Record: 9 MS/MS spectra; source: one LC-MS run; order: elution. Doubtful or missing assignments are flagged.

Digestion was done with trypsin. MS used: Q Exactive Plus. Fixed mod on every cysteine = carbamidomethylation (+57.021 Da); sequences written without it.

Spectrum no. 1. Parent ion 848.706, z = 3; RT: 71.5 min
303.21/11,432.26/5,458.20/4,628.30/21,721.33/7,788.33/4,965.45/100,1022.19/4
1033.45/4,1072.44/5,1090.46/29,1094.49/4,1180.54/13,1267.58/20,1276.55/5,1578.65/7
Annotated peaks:
mz,ion
303.21,y2
432.26,y3
721.33,y5
965.45,y7
1180.54,y9
1267.58,y10
458.20,b4
628.30,b6
788.33,b7
1033.45,b10
1090.46,b11
1276.55,b12
1578.65,b15
1072.44,b11-H2O
Matches: {"ERGDAVCTGSGWSSQPFCEEKR with an M+1 precursor": "very high"}
PTMs: only the fixed ones
Observed mass: 2543.096 Da (M+1 peak)

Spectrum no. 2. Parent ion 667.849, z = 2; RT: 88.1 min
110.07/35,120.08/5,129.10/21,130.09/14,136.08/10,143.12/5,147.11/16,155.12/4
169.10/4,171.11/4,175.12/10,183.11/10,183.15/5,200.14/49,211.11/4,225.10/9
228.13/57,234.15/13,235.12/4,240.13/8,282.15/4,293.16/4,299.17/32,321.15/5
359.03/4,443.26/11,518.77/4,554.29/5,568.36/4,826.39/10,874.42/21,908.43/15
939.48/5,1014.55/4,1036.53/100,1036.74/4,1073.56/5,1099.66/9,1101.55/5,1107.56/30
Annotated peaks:
mz,ion
147.11,y1
234.15,y2
826.39,y7
939.48,y8
1036.53,y9
518.77,y9(2+)
1107.56,y10
554.29,y10(2+)
228.13,b2
299.17,b3
874.42,b8
1101.55,b10
129.10,y1-H2O
130.09,y1-NH3
443.26,y4-H2O
211.11,b2-NH3
282.15,b3-NH3
200.14,a2
1073.56,a10
169.10,internal AP
Matches: {"NLAPLVEDVQSK with a sodium ion in place of a proton (+21.982 Da); the site is not settled": "high"}
Observed mass: 1333.683 Da

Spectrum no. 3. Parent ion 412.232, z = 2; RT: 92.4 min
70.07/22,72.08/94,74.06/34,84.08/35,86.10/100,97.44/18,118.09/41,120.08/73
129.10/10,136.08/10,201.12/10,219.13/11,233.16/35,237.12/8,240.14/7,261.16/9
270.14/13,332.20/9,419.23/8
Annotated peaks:
mz,ion
118.09,y1
219.13,y2
261.16,b2
332.20,b3
419.23,b4
201.12,y2-H2O
233.16,a2
72.08,immonium V
74.06,immonium T
86.10,immonium L/I
120.08,immonium F
Matches: {"FLASVSTV": "low", "FIASVSTV": "low"}
Leucine and isoleucine cannot be told apart here.
Observed mass: 822.449 Da

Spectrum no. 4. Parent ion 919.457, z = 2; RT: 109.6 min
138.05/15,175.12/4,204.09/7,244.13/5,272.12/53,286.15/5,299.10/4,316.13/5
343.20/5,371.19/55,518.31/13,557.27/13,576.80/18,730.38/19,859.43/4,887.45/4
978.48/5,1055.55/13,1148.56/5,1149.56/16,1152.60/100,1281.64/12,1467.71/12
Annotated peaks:
mz,ion
175.12,y1
518.31,y4
730.38,y6
859.43,y7
1055.55,y9
1152.60,y10
576.80,y10(2+)
1281.64,y11
1467.71,y12
272.12,b2
371.19,b3
557.27,b4
244.13,a2
343.20,a3
286.15,internal VW
316.13,internal WE
Matches: {"[Carbamyl]-DIVWEPPVEPDNTKR": "high"}
PTMs: carbamylation on the N-terminus
Observed mass: 1836.899 Da

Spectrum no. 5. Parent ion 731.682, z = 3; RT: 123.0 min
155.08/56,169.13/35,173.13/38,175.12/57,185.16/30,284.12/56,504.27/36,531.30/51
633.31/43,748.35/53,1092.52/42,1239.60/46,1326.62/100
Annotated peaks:
mz,ion
175.12,y1
504.27,y4
633.31,y5
748.35,y6
1092.52,y10
1239.60,y11
1326.62,y12
155.08,b2-H2O
284.12,b3-H2O
Matches: {"ATELDISHSFSGSLDELSER": "high"}
PTMs: none
Observed mass: 2192.024 Da

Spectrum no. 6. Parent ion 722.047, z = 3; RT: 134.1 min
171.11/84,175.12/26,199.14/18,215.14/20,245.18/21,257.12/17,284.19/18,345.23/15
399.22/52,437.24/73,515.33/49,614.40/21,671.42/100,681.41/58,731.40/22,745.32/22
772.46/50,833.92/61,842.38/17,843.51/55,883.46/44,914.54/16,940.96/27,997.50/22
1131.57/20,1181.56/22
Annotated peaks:
mz,ion
175.12,y1
345.23,y3
515.33,y5
614.40,y6
671.42,y7
772.46,y8
843.51,y9
914.54,y10
833.92,y18(2+)
883.46,y19(2+)
940.96,y20(2+)
997.50,y21(2+)
171.11,b2
284.19,b3
399.22,b4
Matches: {"AVLDVAETGTEAAAATGVIGGIR plus a sodium ion in place of a proton (+21.982 Da), site not determined": "high"}
Observed mass: 2163.119 Da

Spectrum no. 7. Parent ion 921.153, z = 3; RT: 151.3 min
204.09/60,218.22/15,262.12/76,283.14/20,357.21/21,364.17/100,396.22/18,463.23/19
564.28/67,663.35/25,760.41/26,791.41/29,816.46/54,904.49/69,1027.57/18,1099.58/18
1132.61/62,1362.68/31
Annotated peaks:
mz,ion
364.17,y3
463.23,y4
564.28,y5
663.35,y6
791.41,y7
904.49,y8
1132.61,y10
262.12,b2
816.46,b7
1099.58,b10
357.21,internal DLK
Matches: {"FNVDLKVPN[Deamidated]AISVNDEVLQVTVCGK with an M+2 precursor": "low", "FNVDLKVPNAISVN[Deamidated]DEVLQVTVCGK with an M+2 precursor": "very low", "FNVDLKVPNAISVNDEVLQVTVCGK with an M+3 precursor": "very low"}
Deamidation and a 13C precursor both add about 1 Da.
Observed mass: 2760.437 Da (M+2 peak)

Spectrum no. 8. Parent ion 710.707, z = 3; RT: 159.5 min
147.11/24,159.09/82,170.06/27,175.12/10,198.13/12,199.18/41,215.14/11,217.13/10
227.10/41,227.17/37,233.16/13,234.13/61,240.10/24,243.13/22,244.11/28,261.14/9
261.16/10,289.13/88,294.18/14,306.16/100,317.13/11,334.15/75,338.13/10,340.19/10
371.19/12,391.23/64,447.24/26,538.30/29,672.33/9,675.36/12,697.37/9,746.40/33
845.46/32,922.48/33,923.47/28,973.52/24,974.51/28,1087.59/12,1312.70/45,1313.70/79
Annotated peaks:
mz,ion
147.11,y1
294.18,y2
391.23,y3
538.30,y4
675.36,y5
746.40,y6
845.46,y7
974.51,y8
1087.59,y9
1313.70,y11
334.15,b2
447.24,b3
306.16,a2
199.18,internal LL-CO
215.14,internal LE-CO
227.10,internal PE
227.17,internal LL
233.16,internal FL-CO
243.13,internal LE
261.16,internal FL
340.19,internal PEI
371.19,internal LEQ
159.09,immonium W
Matches: {"WFLLEQPEIQ[Deamidated]VAHFPFK": "high", "WFLLEQ[Deamidated]PEIQVAHFPFK": "very low"}
Same sequence; the site is what is uncertain.
PTMs: deamidation on Q10
Observed mass: 2129.099 Da

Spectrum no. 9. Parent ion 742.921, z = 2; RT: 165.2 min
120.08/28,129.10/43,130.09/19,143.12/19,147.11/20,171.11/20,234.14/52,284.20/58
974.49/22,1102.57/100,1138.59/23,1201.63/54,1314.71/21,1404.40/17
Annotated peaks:
mz,ion
147.11,y1
234.14,y2
1102.57,y10
1201.63,y11
1314.71,y12
171.11,b2
284.20,b3
1138.59,b11
129.10,y1-H2O
130.09,y1-NH3
143.12,a2
120.08,immonium F
Matches: {"GLLVGEFLSTVLSK, carrying a sodium ion in place of a proton (+21.982 Da) at an undetermined site": "low"}
Observed mass: 1483.827 Da